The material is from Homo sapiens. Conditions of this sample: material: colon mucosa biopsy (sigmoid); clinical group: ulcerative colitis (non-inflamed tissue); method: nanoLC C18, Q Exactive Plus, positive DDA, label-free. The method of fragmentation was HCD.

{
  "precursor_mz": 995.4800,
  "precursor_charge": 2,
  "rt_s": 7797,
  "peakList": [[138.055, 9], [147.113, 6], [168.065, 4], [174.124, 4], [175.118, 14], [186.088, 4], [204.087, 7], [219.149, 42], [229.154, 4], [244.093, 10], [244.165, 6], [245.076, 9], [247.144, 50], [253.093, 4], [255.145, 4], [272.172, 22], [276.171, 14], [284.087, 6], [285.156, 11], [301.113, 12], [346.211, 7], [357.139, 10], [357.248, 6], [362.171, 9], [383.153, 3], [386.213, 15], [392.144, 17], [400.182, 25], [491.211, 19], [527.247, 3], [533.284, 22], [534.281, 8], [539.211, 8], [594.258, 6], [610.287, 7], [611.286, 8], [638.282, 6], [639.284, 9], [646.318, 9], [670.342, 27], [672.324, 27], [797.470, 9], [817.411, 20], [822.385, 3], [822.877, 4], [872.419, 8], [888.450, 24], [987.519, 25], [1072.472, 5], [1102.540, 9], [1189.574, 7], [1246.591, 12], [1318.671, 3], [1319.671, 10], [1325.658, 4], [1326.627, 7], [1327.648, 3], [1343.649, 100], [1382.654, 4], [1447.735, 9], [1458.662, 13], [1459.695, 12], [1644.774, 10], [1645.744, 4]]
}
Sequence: FVVGQDPGSDVAFHFNPR via the M+1 peak
Assignment confidence: 80%
Also possible: FVVGQ[Deamidated]DPGSDVAFHFNPR (10%)
Protein: Galectin-4 (LGALS4, P56470); Protein positions: 50-67; Measured neutral mass: 1988.945 Da (M+1 peak)
Assignments (top candidate):
1343.649  y12
247.144  b2
219.149  a2
670.342  y5
672.324  y12(2+)
400.182  internal VGQD
987.519  y8
888.450  y7
272.172  y2
533.284  y4
817.411  y6
386.213  y3
175.118  y1
1458.662  y13
301.113  internal GQD
1246.591  y11
285.156  internal VGQ
244.093  internal QD
357.139  internal DPGS
646.318  b6
1102.540  y9
1326.627  y12-NH3
346.211  b3
1189.574  y10
186.088  internal GQ
255.145  y2-NH3
822.385  y15(2+)
527.247  internal PGSDVA